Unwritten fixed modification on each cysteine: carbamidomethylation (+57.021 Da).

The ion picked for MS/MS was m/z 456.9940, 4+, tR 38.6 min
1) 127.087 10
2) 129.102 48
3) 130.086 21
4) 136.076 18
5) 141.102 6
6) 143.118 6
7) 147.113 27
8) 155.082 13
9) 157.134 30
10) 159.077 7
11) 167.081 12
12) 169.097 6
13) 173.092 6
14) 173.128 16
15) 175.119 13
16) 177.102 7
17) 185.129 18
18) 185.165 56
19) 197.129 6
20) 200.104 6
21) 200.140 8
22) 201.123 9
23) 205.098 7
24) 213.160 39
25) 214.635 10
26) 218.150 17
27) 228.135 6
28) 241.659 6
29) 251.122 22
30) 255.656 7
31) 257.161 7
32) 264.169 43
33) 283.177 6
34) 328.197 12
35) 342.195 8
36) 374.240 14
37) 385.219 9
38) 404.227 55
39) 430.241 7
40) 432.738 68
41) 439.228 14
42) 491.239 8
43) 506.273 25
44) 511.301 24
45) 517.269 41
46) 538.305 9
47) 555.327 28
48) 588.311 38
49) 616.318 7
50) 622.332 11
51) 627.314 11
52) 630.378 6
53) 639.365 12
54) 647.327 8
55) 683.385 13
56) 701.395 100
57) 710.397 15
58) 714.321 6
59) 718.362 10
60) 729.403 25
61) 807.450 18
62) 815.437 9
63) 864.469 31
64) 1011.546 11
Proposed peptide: GAKQAVQMFGPAQHGVAK
Posterior probability: 99%
Calculated monoisotopic mass: 1823.9465 Da; Precursor mass error: +0.2 ppm; Cleavages seen: 12 of 17
What each peak is: {"129.102": "y1-H2O", "130.086": "y1-NH3", "147.113": "y1", "200.140": "y2-H2O", "201.123": "y2-NH3", "218.150": "y2", "228.135": "internal GVA", "257.161": "b3", "328.197": "internal AKQ", "342.195": "b7++", "374.240": "y4", "385.219": "b4", "404.227": "y8++", "432.738": "y9++", "439.228": "b5-NH3", "491.239": "internal PAQHG", "506.273": "y10++", "511.301": "y5", "555.327": "b6", "622.332": "y6-NH3", "627.314": "y12-NH3++", "683.385": "b7", "710.397": "y7", "807.450": "y8", "864.469": "y9", "1011.546": "y10"}

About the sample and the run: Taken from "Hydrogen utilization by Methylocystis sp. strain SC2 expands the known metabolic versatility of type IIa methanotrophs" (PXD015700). Sample source (organism): Methylocystis hydrogenophila. The sample: strain: SC2; material: cells. The digest was prepared with trypsin. The measurements were made on Q Exactive.